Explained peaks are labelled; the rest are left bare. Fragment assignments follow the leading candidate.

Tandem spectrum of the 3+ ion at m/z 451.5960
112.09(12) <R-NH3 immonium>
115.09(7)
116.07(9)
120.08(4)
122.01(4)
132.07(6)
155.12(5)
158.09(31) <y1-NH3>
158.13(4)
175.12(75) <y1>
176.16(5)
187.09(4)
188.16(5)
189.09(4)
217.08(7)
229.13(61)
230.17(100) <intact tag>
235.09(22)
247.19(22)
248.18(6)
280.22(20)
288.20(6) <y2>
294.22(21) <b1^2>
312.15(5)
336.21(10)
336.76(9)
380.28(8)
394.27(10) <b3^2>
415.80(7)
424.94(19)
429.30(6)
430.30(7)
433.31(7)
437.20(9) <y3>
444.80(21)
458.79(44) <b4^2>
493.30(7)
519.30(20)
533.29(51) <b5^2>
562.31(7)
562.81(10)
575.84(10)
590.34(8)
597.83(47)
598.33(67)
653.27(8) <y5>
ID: (+229.16)-K(+229.16)LSEC(+45.99)LR
Confidence: 0.98
Formula: C52[13C]8H107N13[15N]2O15S2
Theoretical neutral mass: 1351.7722 Da
Backbone bonds with an ion: 6 of 6
Neutral mass: 1351.766 Da

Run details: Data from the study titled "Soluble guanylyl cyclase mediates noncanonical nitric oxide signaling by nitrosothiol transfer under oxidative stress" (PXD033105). Species in the dataset: Mus musculus and Rattus norvegicus. The proteins had been digested by trypsin. Note that the instrument was Q Exactive HF.